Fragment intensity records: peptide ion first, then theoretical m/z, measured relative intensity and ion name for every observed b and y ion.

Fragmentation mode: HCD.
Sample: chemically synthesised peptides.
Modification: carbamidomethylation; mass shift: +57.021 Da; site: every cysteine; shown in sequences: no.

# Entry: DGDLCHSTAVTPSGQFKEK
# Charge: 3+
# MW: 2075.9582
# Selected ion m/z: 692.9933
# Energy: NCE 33
* 147.113 (4) "y1"
* 173.056 (4) "b2"
* 276.155 (4) "y2"
* 288.083 (11) "b3"
* 401.167 (2) "b4"
* 404.250 (6) "y3"
* 412.219 (2) "y7(2+)"
* 443.672 (2) "b8(2+)"
* 460.745 (65) "y8(2+)"
* 479.190 (8) "b9(2+)"
* 511.269 (12) "y9(2+)"
* 528.724 (3) "b10(2+)"
* 551.319 (10) "y4"
* 561.197 (1) "b5"
* 579.248 (13) "b11(2+)"
* 679.377 (2) "y5"
* 698.256 (8) "b6"
* 736.399 (17) "y6"
* 758.891 (2) "y14(2+)"
* 785.288 (9) "b7"
* 823.431 (33) "y7"
* 838.907 (3) "y15(2+)"
* 886.336 (12) "b8"
* 920.484 (100) "y8"
* 957.373 (54) "b9"
* 1021.531 (17) "y9"
* 1056.442 (29) "b10"
* 1120.600 (2) "y10"
* 1157.489 (6) "b11"

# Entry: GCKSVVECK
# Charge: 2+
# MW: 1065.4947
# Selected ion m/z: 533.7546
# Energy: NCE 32
* 147.113 (43) "y1"
* 218.059 (27) "b2"
* 268.131 (2) "y4(2+)"
* 307.143 (88) "y2"
* 346.154 (7) "b3"
* 425.229 (25) "y7(2+)"
* 433.186 (11) "b4"
* 436.186 (27) "y3"
* 532.255 (10) "b5"
* 535.254 (38) "y4"
* 631.323 (12) "b6"
* 634.323 (29) "y5"
* 721.355 (100) "y6"
* 760.366 (7) "b7"
* 849.450 (48) "y7"

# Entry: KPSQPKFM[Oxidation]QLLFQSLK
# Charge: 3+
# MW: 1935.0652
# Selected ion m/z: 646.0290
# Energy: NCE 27
* 147.113 (56) "y1"
* 157.097 (3) "b3(2+)"
* 226.155 (35) "b2"
* 260.197 (16) "y2"
* 347.229 (17) "y3"
* 407.235 (4) "b7(2+)"
* 441.246 (16) "b4"
* 475.287 (6) "y4"
* 480.752 (5) "b8(2+)"
* 538.298 (7) "b5"
* 544.781 (6) "b9(2+)"
* 562.313 (3) "y9(2+)"
* 601.324 (23) "b10(2+)"
* 622.356 (34) "y5"
* 635.847 (7) "y10(2+)"
* 657.866 (14) "b11(2+)"
* 666.393 (8) "b6"
* 731.400 (15) "b12(2+)"
* 735.440 (38) "y6"
* 748.421 (54) "y12(2+)"
* 795.429 (13) "b13(2+)"
* 838.945 (15) "b14(2+)"
* 848.524 (17) "y7"
* 855.966 (32) "y14(2+)"
* 895.487 (9) "b15(2+)"
* 904.492 (100) "y15(2+)"
* 960.497 (3) "b8"
* 976.583 (14) "y8"
* 1123.618 (4) "y9"
* 1270.686 (5) "y10"
* 1495.834 (5) "y12"

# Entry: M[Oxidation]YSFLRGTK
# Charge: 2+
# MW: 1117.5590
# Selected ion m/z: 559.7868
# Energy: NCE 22
* 147.113 (21) "y1"
* 248.160 (5) "y2"
* 305.182 (11) "y3"
* 311.106 (51) "b2"
* 398.138 (15) "b3"
* 404.737 (6) "y7(2+)"
* 461.283 (11) "y4"
* 486.269 (6) "y8(2+)"
* 486.734 (12) "b8(2+)"
* 574.367 (16) "y5"
* 721.436 (35) "y6"
* 808.468 (100) "y7"
* 814.392 (10) "b6"
* 971.531 (9) "y8"
* 972.461 (18) "b8"

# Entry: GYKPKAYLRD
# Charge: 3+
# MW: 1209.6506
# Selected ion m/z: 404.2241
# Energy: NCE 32
* 134.045 (3) "y1"
* 221.092 (6) "b2"
* 283.650 (4) "y4(2+)"
* 287.671 (1) "b5(2+)"
* 290.146 (11) "y2"
* 319.169 (1) "y5(2+)"
* 323.190 (8) "b6(2+)"
* 349.187 (2) "b3"
* 383.216 (19) "y6(2+)"
* 403.230 (60) "y3"
* 431.743 (85) "y7(2+)"
* 446.240 (5) "b4"
* 461.263 (1) "b8(2+)"
* 495.790 (67) "y8(2+)"
* 566.293 (77) "y4"
* 574.335 (2) "b5"
* 577.322 (3) "y9(2+)"
* 637.330 (100) "y5"
* 645.372 (2) "b6"
* 765.425 (34) "y6"
* 862.478 (45) "y7"

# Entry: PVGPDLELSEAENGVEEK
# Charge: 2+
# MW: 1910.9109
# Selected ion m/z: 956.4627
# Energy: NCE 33
* 147.113 (20) "y1"
* 197.128 (36) "b2"
* 254.150 (36) "b3"
* 276.155 (24) "y2"
* 405.198 (30) "y3"
* 466.230 (45) "b5"
* 504.266 (12) "y4"
* 561.288 (36) "y5"
* 579.314 (17) "b6"
* 675.331 (42) "y6"
* 708.356 (31) "b7"
* 804.373 (26) "y7"
* 821.440 (21) "b8"
* 829.891 (19) "y15(2+)"
* 858.402 (20) "y16(2+)"
* 875.411 (49) "y8"
* 908.472 (4) "b9"
* 1004.453 (31) "y9"
* 1037.515 (9) "b10"
* 1091.485 (100) "y10"
* 1108.552 (4) "b11"
* 1204.569 (78) "y11"
* 1237.595 (9) "b12"
* 1333.612 (53) "y12"
* 1446.696 (25) "y13"
* 1658.776 (11) "y15"
* 1715.797 (12) "y16"

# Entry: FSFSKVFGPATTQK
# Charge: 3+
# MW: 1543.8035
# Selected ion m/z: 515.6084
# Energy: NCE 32
* 147.113 (26) "y1"
* 235.108 (54) "b2"
* 275.171 (13) "y2"
* 323.182 (28) "y6(2+)"
* 376.219 (20) "y3"
* 477.267 (38) "y4"
* 538.809 (24) "y10(2+)"
* 548.304 (23) "y5"
* 582.325 (34) "y11(2+)"
* 645.357 (43) "y6"
* 655.859 (24) "y12(2+)"
* 696.372 (18) "b6"
* 699.375 (55) "y13(2+)"
* 702.378 (73) "y7"
* 849.446 (100) "y8"
* 900.461 (6) "b8"
* 948.515 (62) "y9"

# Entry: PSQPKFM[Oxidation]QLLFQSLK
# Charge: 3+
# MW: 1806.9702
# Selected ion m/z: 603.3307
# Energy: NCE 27
* 147.113 (9) "y1"
* 185.092 (15) "b2"
* 260.197 (3) "y2"
* 311.682 (1) "y5(2+)"
* 313.151 (15) "b3"
* 347.229 (5) "y3"
* 368.224 (1) "y6(2+)"
* 410.203 (1) "b4"
* 416.705 (2) "b7(2+)"
* 424.766 (1) "y7(2+)"
* 475.287 (5) "y4"
* 480.734 (8) "b8(2+)"
* 488.795 (1) "y8(2+)"
* 537.276 (9) "b9(2+)"
* 538.298 (2) "b5"
* 562.313 (2) "y9(2+)"
* 593.818 (7) "b10(2+)"
* 622.356 (23) "y5"
* 635.847 (2) "y10(2+)"
* 667.352 (4) "b11(2+)"
* 685.367 (1) "b6"
* 699.894 (5) "y11(2+)"
* 731.382 (2) "b12(2+)"
* 735.440 (31) "y6"
* 748.421 (100) "y12(2+)"
* 774.898 (2) "b13(2+)"
* 812.450 (14) "y13(2+)"
* 832.402 (2) "b7"
* 848.524 (9) "y7"
* 855.966 (52) "y14(2+)"
* 960.461 (2) "b8"
* 976.583 (4) "y8"
* 1073.545 (2) "b9"
* 1123.618 (1) "y9"
* 1186.629 (1) "b10"
* 1270.686 (3) "y10"
* 1398.781 (1) "y11"
* 1495.834 (2) "y12"

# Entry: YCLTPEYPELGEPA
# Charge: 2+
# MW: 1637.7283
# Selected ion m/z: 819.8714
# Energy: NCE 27
* 187.108 (100) "y2"
* 316.150 (1) "y3"
* 324.101 (8) "b2"
* 437.185 (7) "b3"
* 486.256 (2) "y5"
* 538.233 (10) "b4"
* 615.298 (1) "y6"
* 635.286 (1) "b5"
* 712.351 (29) "y7"
* 764.328 (5) "b6"
* 875.415 (3) "y8"
* 927.392 (17) "b7"
* 1101.510 (8) "y10"
* 1153.487 (4) "b9"
* 1266.571 (3) "b10"
* 1323.593 (2) "b11"
* 1452.635 (11) "b12"

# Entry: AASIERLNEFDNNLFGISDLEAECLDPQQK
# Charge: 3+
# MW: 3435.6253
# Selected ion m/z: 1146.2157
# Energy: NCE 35
* 143.081 (4) "b2"
* 147.113 (3) "y1"
* 230.114 (6) "b3"
* 275.171 (17) "y2"
* 343.198 (1) "b4"
* 403.230 (3) "y3"
* 472.240 (1) "b5"
* 500.283 (100) "y4"
* 566.293 (1) "b10(2+)"
* 615.310 (12) "y5"
* 623.807 (1) "b11(2+)"
* 628.341 (10) "b6"
* 680.828 (3) "b12(2+)"
* 728.394 (4) "y6"
* 737.850 (4) "b13(2+)"
* 741.425 (5) "b7"
* 794.392 (5) "b14(2+)"
* 855.468 (11) "b8"
* 888.424 (8) "y7"
* 984.511 (15) "b9"
* 1017.467 (5) "y8"
* 1088.504 (7) "y9"
* 1131.579 (8) "b10"
* 1217.547 (4) "y10"
* 1246.606 (18) "b11"
* 1330.631 (1) "y11"
* 1360.649 (4) "b12"
* 1445.658 (2) "y12"
* 1474.692 (6) "b13"
* 1532.690 (3) "y13"
* 1587.776 (2) "b14"
* 1791.866 (1) "b16"